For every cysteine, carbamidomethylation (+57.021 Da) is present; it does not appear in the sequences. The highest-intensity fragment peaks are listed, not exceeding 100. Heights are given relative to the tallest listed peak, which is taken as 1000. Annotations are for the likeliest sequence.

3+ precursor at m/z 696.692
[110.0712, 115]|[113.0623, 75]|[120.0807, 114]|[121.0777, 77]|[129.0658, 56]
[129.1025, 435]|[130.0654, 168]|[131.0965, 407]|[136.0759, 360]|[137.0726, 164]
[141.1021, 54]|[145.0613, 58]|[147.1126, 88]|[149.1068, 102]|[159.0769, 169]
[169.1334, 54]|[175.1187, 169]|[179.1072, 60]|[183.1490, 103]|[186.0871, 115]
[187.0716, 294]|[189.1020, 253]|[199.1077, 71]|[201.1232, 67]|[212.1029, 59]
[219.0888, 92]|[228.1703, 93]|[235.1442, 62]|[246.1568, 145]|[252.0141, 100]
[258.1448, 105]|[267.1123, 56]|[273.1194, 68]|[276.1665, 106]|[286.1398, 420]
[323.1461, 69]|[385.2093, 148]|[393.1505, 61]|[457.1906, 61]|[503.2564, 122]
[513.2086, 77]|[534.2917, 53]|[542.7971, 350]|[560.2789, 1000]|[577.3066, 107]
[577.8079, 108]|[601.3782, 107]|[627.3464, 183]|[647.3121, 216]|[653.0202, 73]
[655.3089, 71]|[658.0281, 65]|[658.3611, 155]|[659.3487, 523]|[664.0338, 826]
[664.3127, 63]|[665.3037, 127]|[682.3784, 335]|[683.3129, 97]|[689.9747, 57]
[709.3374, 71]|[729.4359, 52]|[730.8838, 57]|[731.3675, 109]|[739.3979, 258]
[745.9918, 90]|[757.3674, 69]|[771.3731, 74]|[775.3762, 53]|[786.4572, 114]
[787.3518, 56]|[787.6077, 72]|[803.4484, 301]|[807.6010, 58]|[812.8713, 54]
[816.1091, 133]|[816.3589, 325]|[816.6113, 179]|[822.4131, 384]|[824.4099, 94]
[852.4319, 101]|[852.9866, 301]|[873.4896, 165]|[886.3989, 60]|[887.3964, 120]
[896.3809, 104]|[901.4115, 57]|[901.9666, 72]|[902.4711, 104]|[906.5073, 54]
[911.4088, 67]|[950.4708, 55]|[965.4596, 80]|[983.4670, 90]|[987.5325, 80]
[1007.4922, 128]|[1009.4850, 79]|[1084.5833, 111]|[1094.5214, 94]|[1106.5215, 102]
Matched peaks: 159.0769 -> a2, 175.1187 -> y1, 187.0716 -> b2, 258.1448 -> a3, 273.1194 -> SGQ internal, 286.1398 -> b3, 385.2093 -> b4, 542.7971 -> y10(2+), 577.3066 -> y11-H3PO4(2+), 577.8079 -> y11-H3PO4(2+) M+1, 601.3782 -> y5, 627.3464 -> b6, 664.0338 -> p-H3PO4(3+), 682.3784 -> y13-H3PO4(2+), 729.4359 -> y6, 730.8838 -> b15-H3PO4(2+), 731.3675 -> y13(2+), 739.3979 -> y14-H3PO4(2+), 786.4572 -> y7, 803.4484 -> y15-H3PO4(2+), 852.4319 -> y15(2+), 852.9866 -> y16-H3PO4(2+), 873.4896 -> y8, 901.9666 -> y16(2+), 902.4711 -> y16(2+) M+1, 906.5073 -> b9-H3PO4, 987.5325 -> y9, 1084.5833 -> y10
Call: DAVVKNPLS[Phospho]PNSGQANLKR (prob. 99%)
PTMs: phosphorylation on S9 | Chemical formula: C85H147N28O31P | Matched intensity: 36% | Bond coverage: 11 of 18 | Residues whose order the peaks leave open: D1-A2, K5-N6, P7-S9, A15-K18

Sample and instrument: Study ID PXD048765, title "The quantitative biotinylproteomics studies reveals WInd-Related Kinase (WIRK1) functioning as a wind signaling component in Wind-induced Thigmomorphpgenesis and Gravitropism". Species: Arabidopsis thaliana. Measured on Orbitrap Fusion Lumos.